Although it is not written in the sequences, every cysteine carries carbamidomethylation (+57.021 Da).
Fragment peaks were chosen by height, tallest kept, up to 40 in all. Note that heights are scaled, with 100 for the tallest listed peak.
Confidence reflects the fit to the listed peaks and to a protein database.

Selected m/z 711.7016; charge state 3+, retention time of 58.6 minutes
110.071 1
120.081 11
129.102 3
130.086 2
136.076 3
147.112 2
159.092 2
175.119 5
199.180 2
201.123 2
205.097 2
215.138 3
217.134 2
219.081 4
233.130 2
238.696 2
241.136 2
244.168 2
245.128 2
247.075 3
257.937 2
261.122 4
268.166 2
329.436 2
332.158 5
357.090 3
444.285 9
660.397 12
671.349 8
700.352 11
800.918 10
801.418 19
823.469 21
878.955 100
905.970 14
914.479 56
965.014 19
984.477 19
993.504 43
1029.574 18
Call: FGTAGVAISNLEQYTTAVLR + a sodium ion in place of a proton (+21.982 Da) (site open) (toss-up)
Measured neutral mass: 2132.083 Da
Interpreted peaks:
- 120.081: immonium F
- 136.076: immonium Y
- 175.119: y(1)
- 201.123: internal IS
- 205.097: b(2)
- 660.397: y(6)
- 700.352: y(12)-NH3²⁺
- 800.918: y(14)²⁺
- 823.469: y(7)
- 878.955: y(16)²⁺
- 905.970: y(17)-NH3²⁺
- 914.479: y(17)²⁺
- 965.014: y(18)²⁺
- 993.504: y(19)²⁺

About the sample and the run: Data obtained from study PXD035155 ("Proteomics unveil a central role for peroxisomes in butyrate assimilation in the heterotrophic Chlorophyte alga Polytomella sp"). Sample origin: Polytomella sp. SAG 198.80. The sample: strain: SAG 198.80; material: cells; medium: HBP medium with butyrate (1 gC/L); time: exponential growth phase. Digestion: trypsin. Mass spectrometer used: Q Exactive HF.